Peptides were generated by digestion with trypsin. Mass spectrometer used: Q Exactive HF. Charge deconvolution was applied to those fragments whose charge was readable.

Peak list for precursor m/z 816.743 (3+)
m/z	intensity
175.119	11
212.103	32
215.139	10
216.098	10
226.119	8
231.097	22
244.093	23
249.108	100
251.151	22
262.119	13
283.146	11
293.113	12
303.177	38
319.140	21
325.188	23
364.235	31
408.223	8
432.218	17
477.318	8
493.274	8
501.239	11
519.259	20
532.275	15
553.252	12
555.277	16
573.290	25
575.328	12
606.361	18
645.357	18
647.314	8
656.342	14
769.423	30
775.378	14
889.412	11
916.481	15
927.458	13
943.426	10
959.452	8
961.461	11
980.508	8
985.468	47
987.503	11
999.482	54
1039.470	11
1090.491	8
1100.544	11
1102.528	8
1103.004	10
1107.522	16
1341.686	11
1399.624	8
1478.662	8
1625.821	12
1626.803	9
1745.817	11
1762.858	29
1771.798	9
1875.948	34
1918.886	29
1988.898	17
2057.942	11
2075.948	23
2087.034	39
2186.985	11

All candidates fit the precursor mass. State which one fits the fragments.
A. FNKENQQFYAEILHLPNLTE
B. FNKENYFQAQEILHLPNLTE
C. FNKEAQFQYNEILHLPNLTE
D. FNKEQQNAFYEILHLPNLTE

Answer: D

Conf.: 99%
Matched peaks: 249.108 y2, 573.290 y5, 1341.686 y11, 262.119 b2, 519.259 b4, 647.314 b5, 775.378 b6, 889.412 b7, 1107.522 b9, 1399.624 b11, 1625.821 b13, 1762.858 b14, 1875.948 b15, 2087.034 b17, 1100.544 b18²⁺, 231.097 y2-H2O, 555.277 y5-H2O, 501.239 b4-H2O, 943.426 b8-NH3, 1090.491 b9-NH3, 1745.817 b14-NH3, 325.188 LPN internal, 364.235 ILH internal, 477.318 ILHL internal, 493.274 EILH internal